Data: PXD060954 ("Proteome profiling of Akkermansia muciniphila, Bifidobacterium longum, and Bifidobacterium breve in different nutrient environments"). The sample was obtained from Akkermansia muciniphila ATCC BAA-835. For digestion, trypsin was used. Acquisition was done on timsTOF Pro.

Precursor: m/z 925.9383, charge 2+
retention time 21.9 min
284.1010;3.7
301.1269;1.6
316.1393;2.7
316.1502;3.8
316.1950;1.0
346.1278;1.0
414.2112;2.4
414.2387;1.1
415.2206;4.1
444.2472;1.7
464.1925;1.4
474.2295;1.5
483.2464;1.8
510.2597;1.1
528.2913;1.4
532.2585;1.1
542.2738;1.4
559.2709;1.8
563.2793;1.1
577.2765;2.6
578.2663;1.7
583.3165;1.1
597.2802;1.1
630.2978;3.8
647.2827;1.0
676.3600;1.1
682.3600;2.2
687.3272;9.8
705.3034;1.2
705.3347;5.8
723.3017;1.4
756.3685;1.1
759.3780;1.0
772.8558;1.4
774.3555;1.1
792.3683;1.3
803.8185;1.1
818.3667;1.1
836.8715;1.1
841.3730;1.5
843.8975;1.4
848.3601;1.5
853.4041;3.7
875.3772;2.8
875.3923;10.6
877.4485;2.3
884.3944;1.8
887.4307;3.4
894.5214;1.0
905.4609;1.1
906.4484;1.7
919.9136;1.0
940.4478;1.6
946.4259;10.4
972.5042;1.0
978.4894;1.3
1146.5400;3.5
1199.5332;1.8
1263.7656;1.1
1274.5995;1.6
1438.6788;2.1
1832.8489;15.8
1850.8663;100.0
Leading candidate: WNLYQSIAGMGADKPAE (prob. 0.99)
Modified residues: none
Calculated monoisotopic mass: 1849.8669 Da
Mass error: -2.6 ppm
Bonds covered: 13 of 16
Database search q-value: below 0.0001
From protein: Pyruvate flavodoxin/ferredoxin oxidoreductase domain protein (Amuc_0799, B2UQ98)
Protein positions: 1176-1192
Organism: Akkermansia muciniphila
Stretches of unproven order: W1-N2, P15-E17
Peak annotations: 316.1502 is y3; 444.2472 is y4; 559.2709 is y5; 630.2978 is y6; 687.3272 is y7; 818.3667 is y8; 875.3923 is y9; 946.4259 is y10; 1146.5400 is y12; 1274.5995 is y13; 301.1269 is b2; 414.2112 is b3; 577.2765 is b4; 705.3347 is b5; 792.3683 is b6; 905.4609 is b7; 284.1010 is b2-NH3; 774.3555 is b6-H2O; 887.4307 is b7-H2O; 843.8975 is b16-NH3(2+); 877.4485 is a7; 1850.8663 is parent